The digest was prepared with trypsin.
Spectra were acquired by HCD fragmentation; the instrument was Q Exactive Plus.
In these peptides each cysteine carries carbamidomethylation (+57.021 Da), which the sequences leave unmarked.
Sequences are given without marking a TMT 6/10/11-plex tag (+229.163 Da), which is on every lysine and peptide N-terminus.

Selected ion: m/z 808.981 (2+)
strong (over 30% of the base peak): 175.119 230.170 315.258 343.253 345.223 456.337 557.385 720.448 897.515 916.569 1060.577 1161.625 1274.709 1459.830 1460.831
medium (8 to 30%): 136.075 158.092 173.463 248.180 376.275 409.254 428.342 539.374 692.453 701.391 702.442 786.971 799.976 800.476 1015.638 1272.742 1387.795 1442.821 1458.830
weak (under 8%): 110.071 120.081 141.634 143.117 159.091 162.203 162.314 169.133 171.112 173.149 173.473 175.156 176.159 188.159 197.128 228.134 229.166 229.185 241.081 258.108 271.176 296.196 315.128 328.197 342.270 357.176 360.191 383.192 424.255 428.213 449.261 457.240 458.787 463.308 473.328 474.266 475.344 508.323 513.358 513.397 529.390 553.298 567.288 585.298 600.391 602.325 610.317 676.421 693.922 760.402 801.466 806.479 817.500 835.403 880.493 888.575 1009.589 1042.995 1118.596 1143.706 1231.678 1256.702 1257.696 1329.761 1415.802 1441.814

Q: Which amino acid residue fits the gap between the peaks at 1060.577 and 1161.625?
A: The residue matching the gap of 101.048 is threonine (T), residue mass 101.048.

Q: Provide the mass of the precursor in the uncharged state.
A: Neutral mass: 1615.947 Da; formula: (m/z − 1.00728) × 2.

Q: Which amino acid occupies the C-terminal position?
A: R (arginine).

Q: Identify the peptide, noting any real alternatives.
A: LLTYPVVQEGIR
Assignment confidence: 0.99
Lower-ranked matches: -

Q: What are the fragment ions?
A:
imm(Y): 136.08
internal-GI-CO: 143.12
y1-NH3+: 158.09
internal-PV-CO: 169.13
internal-GI: 171.11
y1+: 175.12
internal-PV: 197.13
internal-VQ: 228.13
tag ion: 230.17
internal-QE: 258.11
y2-NH3+: 271.18
internal-PVV: 296.20
internal-QEG: 315.13
a1+: 315.26
y3-NH3+: 328.20
b1+: 343.25
y3+: 345.22
internal-VQE: 357.18
internal-YPV: 360.19
internal-PVVQ: 424.26
internal-QEGI: 428.21
a2+: 428.34
y8++: 449.26
b2+: 456.34
y4-NH3+: 457.24
y4+: 474.27
a3+: 529.39
b3-H2O+: 539.37
internal-PVVQE: 553.30
b3+: 557.39
y5-NH3+: 585.30
y5+: 602.33
internal-PVVQEG: 610.32
a4+: 692.45
y6+: 701.39
b4-H2O+: 702.44
b4+: 720.45
precursor-H2O++: 799.98
precursor-H2O++ isotope: 800.48
b5+: 817.50
y8-NH3+: 880.49
a6+: 888.58
y8+: 897.52
b6+: 916.57
b7+: 1015.64
y9+: 1060.58
b8+: 1143.71
y10+: 1161.63
y11-H2O+: 1256.70
y11-H2O+ isotope: 1257.70
b9+: 1272.74
y11+: 1274.71
b10+: 1329.76

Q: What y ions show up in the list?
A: y1, y3, y4, y5, y6, y8, y9, y10 and y11.

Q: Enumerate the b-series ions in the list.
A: b1, b2, b3, b4, b5, b6, b7, b8, b9 and b10.

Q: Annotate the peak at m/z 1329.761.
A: The ion observed at m/z 1329.761 is b10+. It represents the first 10 residues (LLTYPVVQEG), charge 1+.